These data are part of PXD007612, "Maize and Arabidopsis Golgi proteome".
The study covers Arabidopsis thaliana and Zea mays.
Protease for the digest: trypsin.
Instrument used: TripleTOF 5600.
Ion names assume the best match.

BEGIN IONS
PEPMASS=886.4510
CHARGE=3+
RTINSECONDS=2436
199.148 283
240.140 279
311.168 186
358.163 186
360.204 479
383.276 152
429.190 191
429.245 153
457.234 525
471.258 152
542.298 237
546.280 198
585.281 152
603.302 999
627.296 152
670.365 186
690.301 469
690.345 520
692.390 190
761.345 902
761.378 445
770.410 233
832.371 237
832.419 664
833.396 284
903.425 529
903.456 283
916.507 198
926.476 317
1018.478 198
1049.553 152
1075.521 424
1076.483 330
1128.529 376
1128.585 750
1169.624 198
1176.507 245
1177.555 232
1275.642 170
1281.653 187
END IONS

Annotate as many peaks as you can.
| m/z | ion |
|---|---|
| 360.204 | y3 +GQR |
| 546.280 | y5 +GE |
| 603.302 | y6 +G |
| 690.301 | y7 +S |
| 761.345 | y8 +A |
| 832.371 | y9 +A |
| 903.425 | y10 +A |
| 1018.478 | y11 +D |
| 1075.521 | y12 +G |
| 1176.507 | y13 +T |
| 1275.642 | y14 +V |
| 199.148 | b2 +VV |
| 457.234 | b4 +EE |
| 770.410 | b7 +IAE |
| 926.476 | b9 +GV |
| 585.281 | y6-H2O |
| 1169.624 | b25-NH3^2 |
| 429.245 | a4 |
| 358.163 | internal VEE |
| 471.258 | internal VEEI |

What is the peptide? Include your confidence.
1. VVEEIAEGVKNLTVTGDAAASGGEGQR 99%

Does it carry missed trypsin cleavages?
1, located after K10.

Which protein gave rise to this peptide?
Retrovirus-related Pol polyprotein LINE-1 (ZEAMMB73_Zm00001d039664, A0A1D6MK44, Zea mays), residues 2 to 28; number of other genes with the same peptide: 6.